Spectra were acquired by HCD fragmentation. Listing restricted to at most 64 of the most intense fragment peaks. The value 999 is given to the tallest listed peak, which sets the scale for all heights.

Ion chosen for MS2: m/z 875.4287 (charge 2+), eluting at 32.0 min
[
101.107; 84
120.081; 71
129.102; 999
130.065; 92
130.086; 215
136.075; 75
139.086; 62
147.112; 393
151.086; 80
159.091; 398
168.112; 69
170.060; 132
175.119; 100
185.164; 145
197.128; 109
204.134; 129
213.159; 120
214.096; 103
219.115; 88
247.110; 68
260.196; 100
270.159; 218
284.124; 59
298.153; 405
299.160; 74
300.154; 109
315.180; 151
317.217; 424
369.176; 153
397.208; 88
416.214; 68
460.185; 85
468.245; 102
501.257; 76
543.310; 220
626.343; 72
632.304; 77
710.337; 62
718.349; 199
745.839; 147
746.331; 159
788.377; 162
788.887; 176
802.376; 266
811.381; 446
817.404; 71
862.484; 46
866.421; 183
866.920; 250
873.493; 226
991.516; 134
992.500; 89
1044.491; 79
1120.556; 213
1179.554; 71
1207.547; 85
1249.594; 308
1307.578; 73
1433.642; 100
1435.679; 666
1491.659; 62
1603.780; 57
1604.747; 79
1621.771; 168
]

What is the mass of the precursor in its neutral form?
That works out to 1748.843 Da: (m/z − 1.00728) × 2.

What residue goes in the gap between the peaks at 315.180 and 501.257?
The distance between the peaks is 186.077, which fits the residue mass of tryptophan (W), 186.079.

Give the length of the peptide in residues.
Peptide length = 13 residues.

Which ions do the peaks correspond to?
101.107: a1+, 129.102: y1-H2O+, 130.086: y1-NH3+, 136.075: imm. Y, 147.112: y1+, 159.091: imm. W, 260.196: y2+, 284.124: internal PEG, 298.153: b2-NH3+, 300.154: internal EGI, 315.180: b2+, 317.217: y3+, 397.208: internal PEGI, 501.257: b3+, 543.310: y5+, 718.349: y11++, 745.839: b11++, 802.376: b12++, 811.381: y12++, 866.421: p-H2O++, 866.920: p-NH3++, 991.516: y8+, 1044.491: b7+, 1120.556: y9+, 1179.554: a8+, 1207.547: b8+, 1249.594: y10+, 1433.642: b10+, 1435.679: y11+, 1621.771: y12+

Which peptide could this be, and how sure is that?
#1 KWWEEERYPEGIK, probability 0.99

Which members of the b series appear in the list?
b2, b3, b7, b8, b10, b11 and b12.

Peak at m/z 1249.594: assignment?
m/z 1249.594 is identified as y10+, representing the last 10 residues (EEERYPEGIK), charge 1+.